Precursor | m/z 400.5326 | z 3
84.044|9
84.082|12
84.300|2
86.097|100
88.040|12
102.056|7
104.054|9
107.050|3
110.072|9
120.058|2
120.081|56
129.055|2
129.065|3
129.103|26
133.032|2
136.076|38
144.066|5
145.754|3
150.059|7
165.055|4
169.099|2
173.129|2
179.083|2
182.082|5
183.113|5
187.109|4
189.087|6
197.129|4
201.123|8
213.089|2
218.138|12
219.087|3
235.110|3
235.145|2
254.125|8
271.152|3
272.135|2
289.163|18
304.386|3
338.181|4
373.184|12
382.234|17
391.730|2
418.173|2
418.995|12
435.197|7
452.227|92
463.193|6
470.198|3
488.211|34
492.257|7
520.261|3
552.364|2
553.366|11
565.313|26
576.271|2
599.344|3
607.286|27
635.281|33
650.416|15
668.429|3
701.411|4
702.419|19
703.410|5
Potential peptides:
- DTRDFLNRY (99%)
Modified residues: none; Elemental formula: C52H78N16O17; Precursor mass error: +2.4 ppm; Share of listed intensity explained: 62%; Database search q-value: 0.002; From protein: Tripartite motif-containing protein 26 (TRIM26, Q12899); Location: 256-264; Protein's organism: Homo sapiens; Order not fixed by the main ion series: D1-T2
Peak assignments:
- immonium L/I, 86.097
- a1, 88.040
- immonium F, 120.081
- immonium Y, 136.076
- y1, 182.082
- a2, 189.087
- int. NR, 271.152
- int. RD, 272.135
- y2, 338.181
- b3, 373.184
- y3-NH3, 435.197
- y3, 452.227
- b4-H2O, 470.198
- b4, 488.211
- y7++, 492.257
- y4, 565.313
- a5, 607.286
- b5, 635.281

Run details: Organism: Homo sapiens. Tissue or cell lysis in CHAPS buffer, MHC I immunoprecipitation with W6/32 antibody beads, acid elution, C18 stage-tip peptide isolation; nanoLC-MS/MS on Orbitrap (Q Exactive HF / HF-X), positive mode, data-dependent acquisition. Recorded for this sample: extract: MHC class I immunoprecipitated peptides. Protease: none.